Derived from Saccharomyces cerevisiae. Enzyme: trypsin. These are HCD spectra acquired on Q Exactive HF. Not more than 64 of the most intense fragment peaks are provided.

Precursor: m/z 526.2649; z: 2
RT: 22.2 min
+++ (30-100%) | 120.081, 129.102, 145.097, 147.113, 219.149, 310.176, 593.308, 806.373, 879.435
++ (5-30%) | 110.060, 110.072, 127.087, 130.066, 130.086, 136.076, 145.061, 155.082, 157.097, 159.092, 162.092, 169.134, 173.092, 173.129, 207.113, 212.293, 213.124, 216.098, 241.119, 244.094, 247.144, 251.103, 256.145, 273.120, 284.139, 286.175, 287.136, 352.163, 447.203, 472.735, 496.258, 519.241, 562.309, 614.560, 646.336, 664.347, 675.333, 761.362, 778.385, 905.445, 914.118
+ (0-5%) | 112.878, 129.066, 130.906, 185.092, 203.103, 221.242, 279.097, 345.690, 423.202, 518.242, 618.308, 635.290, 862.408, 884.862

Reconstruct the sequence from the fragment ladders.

The precursor m/z of 526.2649 at charge 2+ translates to a neutral mass of 1050.515 Da.

The y ions, taken from the C-terminus, build up from water plus a proton (19.018):
y1 147.113: +128.095 = K
y2 310.176: +163.063 = Y
y3 496.258: +186.082 = W
y4 593.308: +97.050 = P
y5 664.347: +71.039 = A
y6 778.385: +114.038 = N
y7 879.435: +101.050 = T
Spacing between the final y ion and MH+: 172.09 = a gap (could be A + T, in either order)

Combined: [172.09]TNAPWYK. These steps give only the mass of each gap.

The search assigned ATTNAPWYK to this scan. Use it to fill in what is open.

The gap of 172.09 is AT, calculated 172.085.
Its calculated mass is 1050.513 Da, and the precursor gives 1050.515.

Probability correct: 0.99
Peak annotations: 129.102 [y1-H2O]; 130.086 [y1-NH3]; 136.076 [Y immonium]; 145.097 [a2]; 147.113 [y1]; 155.082 [b2-H2O]; 159.092 [W immonium]; 173.092 [b2]; 287.136 [internal TNA]; 310.176 [y2]; 447.203 [internal PWY]; 496.258 [y3]; 518.242 [internal APWY]; 593.308 [y4]; 664.347 [y5]; 761.362 [y6-NH3]; 778.385 [y6]; 862.408 [y7-NH3]; 879.435 [y7]